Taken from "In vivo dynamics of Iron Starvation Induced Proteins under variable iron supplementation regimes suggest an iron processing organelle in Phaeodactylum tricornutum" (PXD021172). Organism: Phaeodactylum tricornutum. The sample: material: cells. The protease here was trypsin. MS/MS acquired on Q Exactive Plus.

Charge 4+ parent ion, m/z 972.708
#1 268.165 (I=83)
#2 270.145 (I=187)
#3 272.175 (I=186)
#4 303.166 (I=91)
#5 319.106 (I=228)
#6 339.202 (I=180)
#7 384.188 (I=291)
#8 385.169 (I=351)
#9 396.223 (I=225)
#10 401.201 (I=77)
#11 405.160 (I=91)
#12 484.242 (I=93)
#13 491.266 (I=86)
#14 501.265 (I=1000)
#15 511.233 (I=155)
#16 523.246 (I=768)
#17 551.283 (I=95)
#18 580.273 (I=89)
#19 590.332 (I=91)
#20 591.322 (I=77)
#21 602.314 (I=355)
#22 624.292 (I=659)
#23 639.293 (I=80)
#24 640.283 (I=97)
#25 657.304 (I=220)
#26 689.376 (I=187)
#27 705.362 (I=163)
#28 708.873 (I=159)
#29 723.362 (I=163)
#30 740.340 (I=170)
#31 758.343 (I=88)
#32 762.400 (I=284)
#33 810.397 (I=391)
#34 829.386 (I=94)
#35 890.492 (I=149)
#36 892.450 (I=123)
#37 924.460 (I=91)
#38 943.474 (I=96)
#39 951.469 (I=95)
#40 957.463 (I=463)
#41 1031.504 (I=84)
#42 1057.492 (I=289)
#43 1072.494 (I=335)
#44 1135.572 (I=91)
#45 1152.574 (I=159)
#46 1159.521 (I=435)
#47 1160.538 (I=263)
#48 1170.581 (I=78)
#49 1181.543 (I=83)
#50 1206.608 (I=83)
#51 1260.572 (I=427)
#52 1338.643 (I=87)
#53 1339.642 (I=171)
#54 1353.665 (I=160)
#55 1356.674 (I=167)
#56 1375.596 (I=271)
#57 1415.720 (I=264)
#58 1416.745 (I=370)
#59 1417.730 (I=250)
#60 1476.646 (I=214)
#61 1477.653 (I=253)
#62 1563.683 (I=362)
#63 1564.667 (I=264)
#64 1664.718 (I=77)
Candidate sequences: unidentified
Measured neutral mass: 3886.803 Da